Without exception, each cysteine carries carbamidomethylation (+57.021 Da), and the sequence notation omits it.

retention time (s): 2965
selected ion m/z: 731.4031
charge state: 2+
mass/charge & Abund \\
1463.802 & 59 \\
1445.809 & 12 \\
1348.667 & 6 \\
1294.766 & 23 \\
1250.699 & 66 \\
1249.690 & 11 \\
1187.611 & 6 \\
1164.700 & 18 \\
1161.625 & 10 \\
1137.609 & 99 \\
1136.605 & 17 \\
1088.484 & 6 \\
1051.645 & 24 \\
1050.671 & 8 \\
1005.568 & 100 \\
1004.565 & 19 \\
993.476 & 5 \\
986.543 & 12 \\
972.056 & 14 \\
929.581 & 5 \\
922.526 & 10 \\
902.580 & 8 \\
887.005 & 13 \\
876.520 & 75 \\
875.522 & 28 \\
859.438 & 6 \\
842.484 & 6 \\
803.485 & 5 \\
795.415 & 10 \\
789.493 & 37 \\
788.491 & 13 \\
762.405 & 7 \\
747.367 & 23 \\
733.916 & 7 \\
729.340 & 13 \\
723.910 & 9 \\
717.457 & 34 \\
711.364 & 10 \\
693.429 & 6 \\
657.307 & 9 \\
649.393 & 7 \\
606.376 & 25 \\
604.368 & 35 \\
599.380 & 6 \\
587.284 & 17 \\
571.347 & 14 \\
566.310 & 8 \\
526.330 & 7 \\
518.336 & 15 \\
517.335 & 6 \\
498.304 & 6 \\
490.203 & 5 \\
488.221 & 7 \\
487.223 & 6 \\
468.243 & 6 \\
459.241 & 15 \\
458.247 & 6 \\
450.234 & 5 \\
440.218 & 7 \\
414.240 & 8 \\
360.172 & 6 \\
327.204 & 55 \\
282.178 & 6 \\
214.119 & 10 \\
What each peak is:
517.335: y5+
604.368: y6+
717.457: y7+
788.491: y8+
875.522: y9+
1004.565: y10+
214.119: b2+
327.204: b3+
458.247: b4+
587.284: b5+
488.221: int. NLME
Peptide candidates:
#1 VNLMESALSGSILK - 99%
PTMs: none
Formula: C63H112N16O21S
Precursor error: +0.5 ppm
Intensity explained: 20%
Neutral mass: 1460.792 Da

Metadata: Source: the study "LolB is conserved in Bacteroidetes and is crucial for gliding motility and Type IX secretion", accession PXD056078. Sampled organism(s): Flavobacterium johnsoniae. Cleavage enzyme: trypsin. Run on timsTOF Pro.